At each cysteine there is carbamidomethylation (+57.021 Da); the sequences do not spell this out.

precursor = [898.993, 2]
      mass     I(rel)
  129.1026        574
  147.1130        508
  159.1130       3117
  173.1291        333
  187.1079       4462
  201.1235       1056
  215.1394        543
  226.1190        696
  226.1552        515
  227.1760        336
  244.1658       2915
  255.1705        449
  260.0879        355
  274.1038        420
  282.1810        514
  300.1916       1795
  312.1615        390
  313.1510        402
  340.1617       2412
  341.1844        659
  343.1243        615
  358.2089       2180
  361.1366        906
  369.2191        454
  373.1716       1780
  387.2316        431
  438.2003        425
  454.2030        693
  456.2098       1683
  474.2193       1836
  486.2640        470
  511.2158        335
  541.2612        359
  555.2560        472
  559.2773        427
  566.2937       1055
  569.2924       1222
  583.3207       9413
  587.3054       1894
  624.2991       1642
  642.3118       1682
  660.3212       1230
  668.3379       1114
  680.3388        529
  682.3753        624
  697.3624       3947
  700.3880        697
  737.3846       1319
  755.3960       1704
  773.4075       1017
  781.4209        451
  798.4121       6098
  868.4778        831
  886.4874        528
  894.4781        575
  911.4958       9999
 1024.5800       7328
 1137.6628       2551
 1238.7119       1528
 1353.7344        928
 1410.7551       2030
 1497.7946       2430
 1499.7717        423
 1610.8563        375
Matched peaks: 147.1130 -> y1 +K, 244.1658 -> y2 +P, 358.2089 -> y3 +N, 486.2640 -> y4 +Q, 583.3207 -> y5 +P, 697.3624 -> y6 +N, 798.4121 -> y7 +T, 911.4958 -> y8 +L, 1024.5800 -> y9 +I, 1137.6628 -> y10 +L, 1238.7119 -> y11 +T, 1353.7344 -> y12 +D, 1410.7551 -> y13 +G, 1497.7946 -> y14 +S, 187.1079 -> b2 +SV, 300.1916 -> b3 +L, 559.2773 -> b6 +SGD, 660.3212 -> b7 +T, 773.4075 -> b8 +L, 886.4874 -> b9 +I, 129.1026 -> y1-H2O, 226.1552 -> y2-H2O, 341.1844 -> y3-NH3, 566.2937 -> y5-NH3, 680.3388 -> y6-NH3, 282.1810 -> b3-H2O, 541.2612 -> b6-H2O, 642.3118 -> b7-H2O, 755.3960 -> b8-H2O, 868.4778 -> b9-H2O, 159.1130 -> a2, 173.1291 -> internal LS-CO, 201.1235 -> internal LS, 215.1394 -> internal TL, 226.1190 -> internal PQ, 227.1760 -> internal LI, 260.0879 -> internal SGD, 274.1038 -> internal GDT, 313.1510 -> internal TNP, 340.1617 -> internal NPQ, 361.1366 -> internal SGDT, 373.1716 -> internal LSGD, 454.2030 -> internal NPQN
Putative IDs:
#1 SVLSGDTLILTNPQNPK (very high, 99%)
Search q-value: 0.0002
Precursor neutral mass: 1795.971 Da

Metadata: The biological material was derived from Verticillium dahliae JR2. Sample conditions: strain: JR2; material: mycelium; medium: simulated xylem medium; time: 2 days; extract: GFP pull-down eluate. The peptides result from digestion with trypsin. Tandem mass spectra were obtained on Q Exactive HF. The peak lists were processed by MaxQuant, which moves fragments of known charge to their 1+ m/z.